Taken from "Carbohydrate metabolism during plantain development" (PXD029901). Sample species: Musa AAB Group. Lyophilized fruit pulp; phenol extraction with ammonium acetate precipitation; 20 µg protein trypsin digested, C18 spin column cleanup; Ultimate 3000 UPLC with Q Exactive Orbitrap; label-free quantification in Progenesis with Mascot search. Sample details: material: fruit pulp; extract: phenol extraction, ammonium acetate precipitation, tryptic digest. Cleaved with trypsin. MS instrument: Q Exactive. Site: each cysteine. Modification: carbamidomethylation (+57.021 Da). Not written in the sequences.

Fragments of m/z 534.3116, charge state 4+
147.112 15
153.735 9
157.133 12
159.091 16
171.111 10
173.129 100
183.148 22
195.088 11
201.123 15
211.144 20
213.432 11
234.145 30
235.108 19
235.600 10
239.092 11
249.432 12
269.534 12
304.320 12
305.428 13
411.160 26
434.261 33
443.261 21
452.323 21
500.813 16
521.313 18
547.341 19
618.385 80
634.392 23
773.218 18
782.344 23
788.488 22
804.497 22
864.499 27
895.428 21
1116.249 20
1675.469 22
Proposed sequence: HGTDAQTALKPLIGLALSISK, probability 0.99
PTMs: none; Molecular formula: C95H164N26O29; Bond coverage: 10 of 20; Order not fixed by the main ion series: H1-G2, T3-D4, A5-A8, K10-I13, G14-L15, S18-I19
Annotation: y1 +K 147.112 | y2 +S 234.145 | y4 +SI 434.261 | y5 +L 547.341 | y6 +A 618.385 | y8 +GL 788.488 | b2 +HG 195.088 | b4 +TD 411.160 | b8 782.344 | b9 +L 895.428 | int. LKPL 452.323